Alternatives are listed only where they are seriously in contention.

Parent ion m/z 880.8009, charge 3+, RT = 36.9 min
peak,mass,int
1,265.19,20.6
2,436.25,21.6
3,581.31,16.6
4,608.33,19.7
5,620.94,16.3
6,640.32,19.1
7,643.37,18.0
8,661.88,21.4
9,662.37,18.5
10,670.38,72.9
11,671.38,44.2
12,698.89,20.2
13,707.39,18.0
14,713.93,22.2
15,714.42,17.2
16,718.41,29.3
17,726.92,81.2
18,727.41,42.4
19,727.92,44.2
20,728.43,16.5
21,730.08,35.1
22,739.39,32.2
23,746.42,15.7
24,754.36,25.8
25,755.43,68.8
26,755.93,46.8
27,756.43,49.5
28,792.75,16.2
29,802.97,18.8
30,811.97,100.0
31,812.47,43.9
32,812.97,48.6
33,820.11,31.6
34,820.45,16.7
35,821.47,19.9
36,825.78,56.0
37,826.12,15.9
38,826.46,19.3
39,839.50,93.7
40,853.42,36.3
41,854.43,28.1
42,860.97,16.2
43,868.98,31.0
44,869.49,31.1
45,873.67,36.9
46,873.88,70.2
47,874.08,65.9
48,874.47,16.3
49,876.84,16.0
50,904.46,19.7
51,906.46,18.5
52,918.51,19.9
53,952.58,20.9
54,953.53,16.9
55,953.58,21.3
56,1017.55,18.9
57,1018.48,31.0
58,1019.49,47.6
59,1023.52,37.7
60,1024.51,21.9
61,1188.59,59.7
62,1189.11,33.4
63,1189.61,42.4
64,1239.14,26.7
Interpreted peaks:
- y2, 265.19
- y4, 436.25
- y6, 608.33
- b14++, 670.38
- b15++, 726.92
- b16-H2O++, 746.42
- b16++, 755.43
- b17-H2O++, 802.97
- b17++, 811.97
- b9-H2O, 821.47
- b9, 839.50
- b18++, 868.98
- y9, 904.46
- b10, 952.58
- b21++, 1017.55
- y10, 1018.48
- y12, 1188.59
- b25++, 1189.11
Top hit: KVPAATSAIITNDGIGINPAQTAGNVF
How sure: high
Modifications: none
Molecular formula: C116H190N32O38
Precursor mass error: -4.2 ppm
Matched intensity: 35%
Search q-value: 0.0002
Species: Homo sapiens
Observed mass: 2639.381 Da
Order taken from the database: K1-I9, T11-G14, P19-Q21, T22-A23, G24-N25, V26-F27

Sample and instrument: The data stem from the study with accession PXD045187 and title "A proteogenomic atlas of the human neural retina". Species sampled: Homo sapiens. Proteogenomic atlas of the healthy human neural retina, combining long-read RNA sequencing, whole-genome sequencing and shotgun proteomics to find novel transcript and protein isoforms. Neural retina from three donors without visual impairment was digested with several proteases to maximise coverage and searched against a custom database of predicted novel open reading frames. Recorded for this sample: material: neural retina; clinical group: healthy (no visual impairment). Proteolytic enzyme: chymotrypsin. For these measurements the instrument was timsTOF Pro 2. Expect fragment mass errors of up to 0.5 m/z.